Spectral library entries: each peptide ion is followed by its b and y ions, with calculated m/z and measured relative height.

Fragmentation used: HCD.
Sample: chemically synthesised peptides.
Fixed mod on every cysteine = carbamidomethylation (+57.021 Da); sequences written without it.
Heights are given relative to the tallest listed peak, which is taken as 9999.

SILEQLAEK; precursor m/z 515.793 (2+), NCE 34
147.113	600 y(1)
201.123	4399 b(2)
276.155	800 y(2)
314.207	400 b(3)
347.193	2099 y(3)
415.735	400 y(7)++
460.277	1700 y(4)
571.309	1100 b(5)
588.335	2199 y(5)
717.378	4199 y(6)
830.462	9999 y(7)

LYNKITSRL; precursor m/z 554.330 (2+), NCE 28
277.155	3125 b(2)
359.235	625 y(6)++
375.235	625 y(3)
391.198	1875 b(3)
416.256	6249 y(7)++
476.283	6874 y(4)
488.782	625 b(8)++
497.788	8749 y(8)++
519.293	1875 b(4)
589.367	9999 y(5)
632.377	1875 b(5)
717.462	3750 y(6)
831.505	8124 y(7)
994.568	1250 y(8)

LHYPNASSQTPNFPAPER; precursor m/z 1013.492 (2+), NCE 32
175.119	400 y(1)
251.150	9999 b(2)
401.214	700 y(3)
414.214	8798 b(3)
472.251	200 y(4)
569.304	1700 y(5)
696.346	300 b(6)
716.373	400 y(6)
806.889	500 y(15)++
888.421	1100 y(16)++
927.468	2700 y(8)
956.950	400 y(17)++
998.469	100 b(9)
1028.516	800 y(9)
1099.517	200 b(10)
1156.575	400 y(10)
1243.607	1000 y(11)
1330.639	1500 y(12)
1401.676	700 y(13)
1457.681	100 b(13)
1515.719	700 y(14)
1612.771	8300 y(15)
1775.835	1700 y(16)